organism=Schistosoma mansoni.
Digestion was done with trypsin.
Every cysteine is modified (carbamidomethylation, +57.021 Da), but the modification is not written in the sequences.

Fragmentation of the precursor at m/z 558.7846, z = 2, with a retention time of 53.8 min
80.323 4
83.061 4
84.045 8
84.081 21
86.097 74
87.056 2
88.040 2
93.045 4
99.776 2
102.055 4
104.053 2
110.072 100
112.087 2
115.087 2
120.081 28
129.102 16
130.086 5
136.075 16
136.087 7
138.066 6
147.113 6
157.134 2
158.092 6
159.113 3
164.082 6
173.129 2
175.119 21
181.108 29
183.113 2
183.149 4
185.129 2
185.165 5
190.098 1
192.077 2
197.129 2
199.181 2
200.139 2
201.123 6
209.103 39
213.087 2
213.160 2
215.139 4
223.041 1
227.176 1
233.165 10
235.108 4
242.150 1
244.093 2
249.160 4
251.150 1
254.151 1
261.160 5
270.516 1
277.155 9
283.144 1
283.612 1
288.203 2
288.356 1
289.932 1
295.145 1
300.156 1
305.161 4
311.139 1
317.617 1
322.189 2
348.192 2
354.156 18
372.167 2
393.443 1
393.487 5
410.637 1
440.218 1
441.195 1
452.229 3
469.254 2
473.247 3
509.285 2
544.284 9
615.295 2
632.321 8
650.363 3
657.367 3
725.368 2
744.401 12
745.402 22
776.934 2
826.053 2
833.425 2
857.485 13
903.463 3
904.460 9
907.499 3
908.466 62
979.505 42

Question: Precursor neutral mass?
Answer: 1115.555 Da, where the mass equals 2 times (m/z − 1.00728).

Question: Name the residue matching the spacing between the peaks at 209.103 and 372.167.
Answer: The step is 163.064; tyrosine (Y) has residue mass 163.063 and matches it.

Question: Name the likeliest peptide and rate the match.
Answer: HAYLYFFR
Match confidence: 99%

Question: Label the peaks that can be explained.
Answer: 86.10 = imm(L/I), 110.07 = imm(H), 112.09 = imm(R-NH3), 120.08 = imm(F), 136.08 = imm(Y), 158.09 = y1-NH3+, 175.12 = y1+, 181.11 = a2+, 209.10 = b2+, 235.11 = int AY, 249.16 = int YL-CO, 277.16 = int YL, 283.14 = int YF-CO, 295.15 = int FF, 305.16 = y2-NH3+, 311.14 = int YF, 322.19 = y2+, 348.19 = int AYL, 354.16 = b3-H2O+, 372.17 = b3+, 440.22 = int YLY, 452.23 = y3-NH3+, 469.25 = y3+, 615.30 = y4-NH3+, 632.32 = y4+, 745.40 = y5+, 908.47 = y6+, 979.51 = y7+

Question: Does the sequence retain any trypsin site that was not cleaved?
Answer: None.

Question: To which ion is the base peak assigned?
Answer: You are looking at imm(H) at m/z 110.072, which corresponds to the immonium ion of histidine.